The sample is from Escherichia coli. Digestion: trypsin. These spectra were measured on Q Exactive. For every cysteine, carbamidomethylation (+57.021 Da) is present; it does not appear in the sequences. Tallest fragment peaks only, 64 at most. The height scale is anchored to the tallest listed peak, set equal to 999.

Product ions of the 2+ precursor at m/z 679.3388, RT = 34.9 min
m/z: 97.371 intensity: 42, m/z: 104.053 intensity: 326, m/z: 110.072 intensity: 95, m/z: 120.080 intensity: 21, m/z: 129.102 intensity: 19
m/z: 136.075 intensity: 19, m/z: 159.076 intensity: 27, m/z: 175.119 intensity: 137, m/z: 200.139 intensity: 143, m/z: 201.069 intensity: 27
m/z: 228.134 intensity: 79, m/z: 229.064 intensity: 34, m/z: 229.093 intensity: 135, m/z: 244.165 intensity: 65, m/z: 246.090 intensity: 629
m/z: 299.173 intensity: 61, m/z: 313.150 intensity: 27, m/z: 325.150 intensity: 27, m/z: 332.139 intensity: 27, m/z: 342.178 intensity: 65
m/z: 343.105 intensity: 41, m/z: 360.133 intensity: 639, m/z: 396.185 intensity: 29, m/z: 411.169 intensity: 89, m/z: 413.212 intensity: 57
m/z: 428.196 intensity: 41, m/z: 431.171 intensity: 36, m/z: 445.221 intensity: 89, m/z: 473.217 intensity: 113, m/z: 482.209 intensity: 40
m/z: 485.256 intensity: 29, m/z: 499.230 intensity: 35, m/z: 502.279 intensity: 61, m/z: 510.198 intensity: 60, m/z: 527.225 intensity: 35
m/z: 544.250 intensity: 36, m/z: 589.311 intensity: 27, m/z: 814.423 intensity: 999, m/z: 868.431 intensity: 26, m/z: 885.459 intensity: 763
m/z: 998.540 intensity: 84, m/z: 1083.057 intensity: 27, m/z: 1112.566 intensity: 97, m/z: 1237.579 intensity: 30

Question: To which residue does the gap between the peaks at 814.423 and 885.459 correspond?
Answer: The interval measures 71.036 and matches alanine (A), residue mass 71.037.

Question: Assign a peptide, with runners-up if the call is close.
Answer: MNNIAPQSPVMR
Assignment confidence: 0.99

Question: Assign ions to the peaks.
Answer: y1 (175.119) | y4 (502.279) | y5 (589.311) | y7 (814.423) | y8 (885.459) | y9 (998.540) | b2 (246.090) | b3 (360.133) | b4 (473.217) | b5 (544.250) | y4-NH3 (485.256) | y8-NH3 (868.431) | b2-NH3 (229.064) | b3-NH3 (343.105) | b5-NH3 (527.225) | a3 (332.139) | a4 (445.221) | internal NI-CO (200.139) | internal NI (228.134) | internal NN (229.093) | internal NIA (299.173) | internal PQS (313.150) | internal NNI (342.178) | internal NNIA (413.212) | imm M (104.053)

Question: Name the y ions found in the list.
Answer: y1, y4, y5, y7, y8 and y9.

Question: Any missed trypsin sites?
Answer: No.

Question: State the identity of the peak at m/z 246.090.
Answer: The signal at m/z 246.090 corresponds to b2, namely the first 2 residues (MN), charge 1+.